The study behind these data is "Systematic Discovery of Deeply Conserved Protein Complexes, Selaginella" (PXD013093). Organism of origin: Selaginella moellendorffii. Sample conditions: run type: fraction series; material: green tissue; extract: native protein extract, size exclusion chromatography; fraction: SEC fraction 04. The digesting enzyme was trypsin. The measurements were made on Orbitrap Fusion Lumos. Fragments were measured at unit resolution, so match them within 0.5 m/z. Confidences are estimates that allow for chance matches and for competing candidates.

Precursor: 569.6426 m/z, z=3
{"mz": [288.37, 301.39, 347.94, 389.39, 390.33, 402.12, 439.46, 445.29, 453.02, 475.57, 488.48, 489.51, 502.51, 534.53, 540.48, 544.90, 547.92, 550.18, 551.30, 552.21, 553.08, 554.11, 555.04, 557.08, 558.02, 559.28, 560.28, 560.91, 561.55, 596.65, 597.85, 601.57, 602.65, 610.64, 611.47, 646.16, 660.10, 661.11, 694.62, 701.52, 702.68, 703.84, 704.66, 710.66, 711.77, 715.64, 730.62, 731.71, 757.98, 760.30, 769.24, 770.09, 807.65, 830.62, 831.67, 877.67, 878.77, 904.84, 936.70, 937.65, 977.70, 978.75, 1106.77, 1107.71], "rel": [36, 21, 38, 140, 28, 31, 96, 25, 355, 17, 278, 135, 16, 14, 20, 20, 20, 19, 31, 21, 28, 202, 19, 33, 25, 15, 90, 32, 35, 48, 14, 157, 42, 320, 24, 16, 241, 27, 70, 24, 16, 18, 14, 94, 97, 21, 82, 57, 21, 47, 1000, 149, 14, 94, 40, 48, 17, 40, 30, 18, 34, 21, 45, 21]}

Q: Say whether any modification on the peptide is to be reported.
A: No, nothing to report.

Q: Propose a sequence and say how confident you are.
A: AVDGKDPFFELVTLR
Confidence: near certain, 99%
Next best: -

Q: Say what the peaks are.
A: 288.37: y2; 389.39: y3; 488.48: y4; 601.57: y5; 301.39: y5^2; 730.62: y6; 877.67: y7; 439.46: y7^2; 561.55: y9^2; 711.77: y12^2; 769.24: y13^2; 830.62: b8; 977.70: b9; 1106.77: b10; 554.11: b10^2; 610.64: b11^2; 660.10: b12^2; 710.66: b13^2; 544.90: b10-H2O^2; 701.52: b13-H2O^2; 390.33: y3 M+1; 602.65: y5 M+1; 831.67: b8 M+1; 878.77: y7 M+1; 978.75: b9 M+1; 1107.71: b10 M+1